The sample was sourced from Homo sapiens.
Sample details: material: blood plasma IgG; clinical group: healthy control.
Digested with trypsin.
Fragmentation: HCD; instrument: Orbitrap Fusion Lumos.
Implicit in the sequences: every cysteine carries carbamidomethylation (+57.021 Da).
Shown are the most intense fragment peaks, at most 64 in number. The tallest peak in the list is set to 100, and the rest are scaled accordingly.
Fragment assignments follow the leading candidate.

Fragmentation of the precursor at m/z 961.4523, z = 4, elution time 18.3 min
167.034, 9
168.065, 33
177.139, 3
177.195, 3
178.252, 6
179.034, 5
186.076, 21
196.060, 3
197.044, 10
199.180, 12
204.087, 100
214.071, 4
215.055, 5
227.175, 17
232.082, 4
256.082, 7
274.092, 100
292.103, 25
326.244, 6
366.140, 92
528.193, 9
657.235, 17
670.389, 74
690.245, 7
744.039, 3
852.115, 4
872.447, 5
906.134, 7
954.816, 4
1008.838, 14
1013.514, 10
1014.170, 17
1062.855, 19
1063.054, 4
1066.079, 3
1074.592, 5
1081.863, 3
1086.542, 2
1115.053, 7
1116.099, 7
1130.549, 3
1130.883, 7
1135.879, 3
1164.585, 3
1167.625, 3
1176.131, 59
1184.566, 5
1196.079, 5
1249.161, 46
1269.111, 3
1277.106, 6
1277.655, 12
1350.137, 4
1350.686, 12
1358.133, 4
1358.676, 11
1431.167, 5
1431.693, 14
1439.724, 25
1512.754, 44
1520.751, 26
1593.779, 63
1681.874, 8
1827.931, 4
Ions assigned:
168.065 ox HexNAc-2H2O
186.076 ox HexNAc-H2O
199.180 a2+
204.087 ox HexNAc
227.175 b2+
274.092 ox NeuAc-H2O
292.103 ox NeuAc
326.244 b3+
366.140 ox HexHexNAc
528.193 ox Hex2HexNAc
657.235 ox HexHexNAcNeuAc
670.389 y6+
852.115 Y2+++
872.447 y8+
906.134 Y3+++
1014.170 Y5+++
1074.592 Y0++
1176.131 Y1++
1249.161 Y1+Fuc++
1277.655 Y2++
1350.686 Y2+Fuc++
1358.676 Y3++
1439.724 Y4++
1520.751 Y5++
Peptide call: IIVPLNNREN(+1694.60)ISDPTSPLR
Match confidence: 0.90
Alternative assignments: n/a
Modified residues: an N-glycan of composition HexNAc3Hex4Fuc1NeuAc1 on N10 | Chemical formula: C158H264N32O77 | Calculated monoisotopic mass: 3841.7726 Da | Error: +1.9 ppm | Backbone bonds with an ion: 4 of 18 | Protein: Immunoglobulin J chain (JCHAIN, P01591) | Species: Homo sapiens | Order not fixed by the main ion series: P4-I11, S12-D13, P14-R19